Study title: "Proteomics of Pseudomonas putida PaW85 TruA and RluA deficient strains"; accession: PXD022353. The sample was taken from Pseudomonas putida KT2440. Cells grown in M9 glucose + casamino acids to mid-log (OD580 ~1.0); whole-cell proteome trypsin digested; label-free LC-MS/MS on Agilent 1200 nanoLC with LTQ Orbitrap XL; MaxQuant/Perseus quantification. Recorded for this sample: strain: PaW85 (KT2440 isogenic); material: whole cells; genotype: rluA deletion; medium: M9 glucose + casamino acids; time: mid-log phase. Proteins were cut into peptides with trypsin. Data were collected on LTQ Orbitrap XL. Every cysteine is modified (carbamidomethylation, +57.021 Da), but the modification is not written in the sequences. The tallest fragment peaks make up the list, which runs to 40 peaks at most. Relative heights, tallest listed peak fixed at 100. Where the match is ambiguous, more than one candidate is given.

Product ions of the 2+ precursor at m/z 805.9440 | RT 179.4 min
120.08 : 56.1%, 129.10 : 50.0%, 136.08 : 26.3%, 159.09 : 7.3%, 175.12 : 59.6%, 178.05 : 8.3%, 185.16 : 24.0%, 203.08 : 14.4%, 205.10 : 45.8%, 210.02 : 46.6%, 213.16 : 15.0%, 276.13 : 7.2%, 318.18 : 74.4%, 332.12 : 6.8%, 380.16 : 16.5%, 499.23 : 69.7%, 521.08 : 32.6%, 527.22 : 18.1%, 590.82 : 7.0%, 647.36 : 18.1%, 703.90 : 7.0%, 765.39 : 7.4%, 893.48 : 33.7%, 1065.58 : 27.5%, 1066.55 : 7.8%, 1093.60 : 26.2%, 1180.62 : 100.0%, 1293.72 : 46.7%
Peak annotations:
ion	m/z
y_1	175.12
y_6	765.39
y_7	893.48
y_9	1093.60
y_10	1180.62
y_10^2	590.82
y_11	1293.72
y_11^2	647.36
y_12^2	703.90
b_2	205.10
b_3	318.18
Imm-F	120.08
Proposed sequence: GFIISSIKNEFISR
Conf.: 0.99
Other contenders: -
Calculated monoisotopic mass: 1609.8828 Da
Precursor mass error: -5.8 ppm
Backbone bonds with an ion: 7 of 13
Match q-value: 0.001
Protein match: Transport permease protein (PP_1778, Q88LZ8)